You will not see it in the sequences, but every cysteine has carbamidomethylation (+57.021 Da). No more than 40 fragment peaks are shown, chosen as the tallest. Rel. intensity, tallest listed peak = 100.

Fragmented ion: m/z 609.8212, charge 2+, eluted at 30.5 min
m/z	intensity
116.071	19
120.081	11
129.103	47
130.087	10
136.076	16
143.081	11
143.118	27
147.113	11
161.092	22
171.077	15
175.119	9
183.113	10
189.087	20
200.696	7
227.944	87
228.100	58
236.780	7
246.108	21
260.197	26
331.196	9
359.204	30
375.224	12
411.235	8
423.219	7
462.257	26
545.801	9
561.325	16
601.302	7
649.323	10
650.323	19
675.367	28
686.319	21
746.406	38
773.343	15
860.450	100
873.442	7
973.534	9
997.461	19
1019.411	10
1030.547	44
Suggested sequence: STGINANVSDLK
Confidence: 0.99
PTMs: none
Precursor mass error: +2.2 ppm
Matched intensity: 58%
Bonds covered: 10 of 11
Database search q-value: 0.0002
Source protein: Glycerophosphodiester phosphodiesterase domain-containing protein 1 (GDPD1, G5C892)
Species: Heterocephalus glaber
Residues whose order the peaks leave open: S1-T2
Fragment assignments:
860.450 → y8
228.100 → b3-H2O
129.103 → y1-H2O
1030.547 → y10
746.406 → y7
675.367 → y6
260.197 → y2
462.257 → y4
161.092 → a2
246.108 → b3
189.087 → b2
561.325 → y5
171.077 → b2-H2O
375.224 → y3
147.113 → y1
130.087 → y1-NH3
973.534 → y9
601.302 → prec-NH3++

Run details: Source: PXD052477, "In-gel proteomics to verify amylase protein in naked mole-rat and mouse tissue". The study covers Mus musculus and Heterocephalus glaber. Tissue homogenized in RIPA, SDS-PAGE, gel bands (22-65 kDa) excised, reduced, alkylated, trypsin digested, StageTip cleanup; nanoLC C18 on Orbitrap Exploris 480 with FAIMS (-40/-60 V), DDA top 12. Conditions of this sample: extract: in-gel tryptic digest. Proteins were proteolysed with trypsin. Measured on Orbitrap Exploris 480 (HCD).